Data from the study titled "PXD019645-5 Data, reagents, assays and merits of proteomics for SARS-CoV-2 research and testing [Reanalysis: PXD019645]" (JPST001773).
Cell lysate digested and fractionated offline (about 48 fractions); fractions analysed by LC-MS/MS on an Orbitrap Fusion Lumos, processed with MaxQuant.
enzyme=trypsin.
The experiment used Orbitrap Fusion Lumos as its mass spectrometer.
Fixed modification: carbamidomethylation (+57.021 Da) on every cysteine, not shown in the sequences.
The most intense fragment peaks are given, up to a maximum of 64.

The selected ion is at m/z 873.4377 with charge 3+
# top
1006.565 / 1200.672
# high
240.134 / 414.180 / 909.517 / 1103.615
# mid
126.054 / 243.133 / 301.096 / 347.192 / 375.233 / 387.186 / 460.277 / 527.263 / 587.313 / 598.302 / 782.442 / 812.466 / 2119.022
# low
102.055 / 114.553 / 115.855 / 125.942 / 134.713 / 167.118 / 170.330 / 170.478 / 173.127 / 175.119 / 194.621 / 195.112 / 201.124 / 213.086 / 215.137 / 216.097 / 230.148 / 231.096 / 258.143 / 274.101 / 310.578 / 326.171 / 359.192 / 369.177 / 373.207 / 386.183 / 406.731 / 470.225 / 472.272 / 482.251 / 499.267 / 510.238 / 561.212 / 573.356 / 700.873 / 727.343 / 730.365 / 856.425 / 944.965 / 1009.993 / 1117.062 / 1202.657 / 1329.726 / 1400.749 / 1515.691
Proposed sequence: GSLEITESQSADAEPPPPPKPDLSR
Confidence: 99%
Precursor error: +1.6 ppm | Matched intensity: 73% | Cleavages seen: 14 of 24 | Measured neutral mass: 2617.291 Da
Labelled peaks:
102.055 → imm. E
167.118 → int. PP-CO
173.127 → int. SL-CO
175.119 → y1
195.112 → int. PP
201.124 → int. SL
213.086 → int. PD
215.137 → int. IT
216.097 → int. SQ
230.148 → a3
231.096 → int. TE
240.134 → b3-H2O
243.133 → int. LE
258.143 → b3
274.101 → int. SAD
326.171 → int. PDL
359.192 → a4
369.177 → b4-H2O
375.233 → y3
387.186 → b4
406.731 → y7(2+)
587.313 → y5
700.873 → y13(2+)
730.365 → b7
812.466 → y7
909.517 → y8
944.965 → y18(2+)
1006.565 → y9
1103.615 → y10
1200.672 → y11
1329.726 → y12
1400.749 → y13
1515.691 → b15
2119.022 → y20